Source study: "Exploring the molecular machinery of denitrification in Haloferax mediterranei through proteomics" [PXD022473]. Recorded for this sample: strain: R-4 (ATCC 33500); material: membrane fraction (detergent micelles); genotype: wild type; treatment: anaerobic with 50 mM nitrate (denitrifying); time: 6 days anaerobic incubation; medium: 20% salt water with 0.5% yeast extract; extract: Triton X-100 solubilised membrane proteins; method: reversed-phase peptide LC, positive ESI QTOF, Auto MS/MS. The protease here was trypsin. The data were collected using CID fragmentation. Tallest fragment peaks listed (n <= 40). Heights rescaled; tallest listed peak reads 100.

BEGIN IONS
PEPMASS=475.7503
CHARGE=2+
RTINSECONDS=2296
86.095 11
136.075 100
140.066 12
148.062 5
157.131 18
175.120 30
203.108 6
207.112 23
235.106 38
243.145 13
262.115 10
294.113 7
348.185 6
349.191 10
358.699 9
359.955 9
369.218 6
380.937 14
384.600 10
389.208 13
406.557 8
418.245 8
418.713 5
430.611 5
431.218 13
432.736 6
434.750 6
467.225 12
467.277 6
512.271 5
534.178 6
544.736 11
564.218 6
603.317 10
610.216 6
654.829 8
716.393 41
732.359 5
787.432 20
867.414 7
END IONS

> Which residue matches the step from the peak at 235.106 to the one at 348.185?
For a gap of 113.079, the match is leucine or isoleucine (L/I), with residue mass 113.084.

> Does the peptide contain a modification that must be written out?
Nope.

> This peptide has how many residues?
8 amino acid residues.

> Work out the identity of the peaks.
86.10 [imm L/I], 136.08 [imm Y], 175.12 [y1], 207.11 [a2], 235.11 [b2], 348.19 [b3], 358.70 [y6^2+], 603.32 [y5], 716.39 [y6], 787.43 [y7]

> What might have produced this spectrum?
YAIEEAVR - probable, 95%

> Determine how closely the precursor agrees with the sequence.
The mass error is -0.9 ppm, as the calculated m/z is 475.7507.

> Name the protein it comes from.
Uncharacterized protein (HFX_6470, I3RBH6), residues 204 to 211.

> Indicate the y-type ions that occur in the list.
y1, y5, y6 and y7.